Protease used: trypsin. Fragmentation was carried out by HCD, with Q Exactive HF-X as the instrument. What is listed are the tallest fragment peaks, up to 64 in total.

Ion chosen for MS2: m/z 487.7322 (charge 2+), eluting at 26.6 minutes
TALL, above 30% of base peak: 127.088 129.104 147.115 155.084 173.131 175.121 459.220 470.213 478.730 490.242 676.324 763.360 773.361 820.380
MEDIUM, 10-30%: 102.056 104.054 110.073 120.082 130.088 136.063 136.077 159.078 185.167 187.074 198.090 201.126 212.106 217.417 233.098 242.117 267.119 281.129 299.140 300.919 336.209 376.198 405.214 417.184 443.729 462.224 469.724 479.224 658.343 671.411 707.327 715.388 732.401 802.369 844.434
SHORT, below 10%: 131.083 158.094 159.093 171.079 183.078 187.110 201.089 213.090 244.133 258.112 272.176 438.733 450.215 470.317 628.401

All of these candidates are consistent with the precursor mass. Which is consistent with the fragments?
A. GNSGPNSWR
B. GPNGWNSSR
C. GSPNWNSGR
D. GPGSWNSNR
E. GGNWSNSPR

D. Totals of matched b and y ions: 2 for A, 4 for B, 3 for C, 10 for D and 3 for E.

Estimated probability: 99%
Ion assignments:
mz,ion
175.12,y1
376.20,y3
490.24,y4
676.32,y5
763.36,y6
820.38,y7
459.22,y8^2
155.08,b2
212.11,b3
299.14,b4
158.09,y1-NH3
802.37,y7-H2O
450.22,y8-H2O^2
281.13,b4-H2O
127.09,a2
478.73,p-H2O^2
242.12,internal PGS
159.09,immonium W